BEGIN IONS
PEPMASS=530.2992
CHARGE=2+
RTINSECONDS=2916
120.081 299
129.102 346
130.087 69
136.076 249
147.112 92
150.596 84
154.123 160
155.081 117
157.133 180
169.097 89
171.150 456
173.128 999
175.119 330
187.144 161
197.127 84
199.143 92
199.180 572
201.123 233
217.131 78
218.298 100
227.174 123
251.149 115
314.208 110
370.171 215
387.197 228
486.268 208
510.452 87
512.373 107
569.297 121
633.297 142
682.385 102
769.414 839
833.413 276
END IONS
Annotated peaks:
* 175.119 = y1 +R
* 387.197 = y3 +PD
* 486.268 = y4 +V
* 633.297 = y5 +M[+15.9949]
* 833.413 = y7 +SL
* 227.174 = b2 +LI
* 314.208 = b3 +S
* 370.171 = y3-NH3
* 682.385 = y6-CH4SO
* 769.414 = y7-CH4SO
* 199.180 = a2
Candidate peptides:
1) LISLM[+15.9949]VPDR (0.99)
Modified residues: oxidation on M5; Calculated mass: 1058.5794 Da; Error: +4.2 ppm; Matched intensity: 42%; Cleavages seen: 6 of 8; Observed mass: 1058.584 Da; Order not fixed by the main ion series: P7-D8

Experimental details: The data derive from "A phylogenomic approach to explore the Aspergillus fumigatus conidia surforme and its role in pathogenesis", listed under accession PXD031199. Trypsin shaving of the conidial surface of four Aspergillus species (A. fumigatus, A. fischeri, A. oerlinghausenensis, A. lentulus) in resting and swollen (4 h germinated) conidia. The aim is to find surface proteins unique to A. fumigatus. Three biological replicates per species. The sample: material: conidial surface peptides (trypsin shaving); medium: potato dextrose agar. Proteolysis was carried out with trypsin. The mass spectrometer was Q Exactive HF.